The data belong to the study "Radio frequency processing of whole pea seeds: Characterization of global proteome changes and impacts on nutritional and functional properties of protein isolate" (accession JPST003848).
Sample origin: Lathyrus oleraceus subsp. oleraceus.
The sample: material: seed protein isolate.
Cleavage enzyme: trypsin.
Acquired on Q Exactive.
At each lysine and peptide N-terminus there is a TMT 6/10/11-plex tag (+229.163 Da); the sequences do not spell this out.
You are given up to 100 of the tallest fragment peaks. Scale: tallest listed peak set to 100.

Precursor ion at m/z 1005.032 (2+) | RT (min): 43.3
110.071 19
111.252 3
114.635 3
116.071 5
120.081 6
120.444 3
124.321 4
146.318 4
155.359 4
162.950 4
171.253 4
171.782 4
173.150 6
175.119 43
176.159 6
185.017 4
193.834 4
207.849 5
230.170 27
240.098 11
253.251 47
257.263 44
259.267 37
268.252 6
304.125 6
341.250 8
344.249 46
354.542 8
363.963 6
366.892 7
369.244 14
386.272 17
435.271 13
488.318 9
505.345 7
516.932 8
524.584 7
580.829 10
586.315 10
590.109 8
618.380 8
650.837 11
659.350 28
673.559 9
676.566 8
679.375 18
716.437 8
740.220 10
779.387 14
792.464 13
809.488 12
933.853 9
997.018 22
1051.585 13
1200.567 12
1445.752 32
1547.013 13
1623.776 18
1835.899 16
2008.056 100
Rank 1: RFYLAGNHEQEFLR
ID confidence: very strong
Calculated mass: 2008.0482 Da; Share of listed intensity explained: 36%; Bonds covered: 7 of 13; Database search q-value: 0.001; Precursor neutral mass: 2008.049 Da; Order not shown by the fragments: F2-L4, A5-N7, H8-E9, F12-L13
Assignments: immonium H 110.071 | immonium F 120.081 | y1 175.119 | cleaved tag 230.170 | b1 386.272 | y3 435.271 | a2 505.345 | b8-NH3++ 586.315 | b9-NH3++ 650.837 | b9++ 659.350 | b3-NH3 679.375 | b11-NH3++ 779.387 | b4-NH3 792.464 | b4 809.488 | b7 1051.585 | y10 1200.567 | b10 1445.752 | y13 1623.776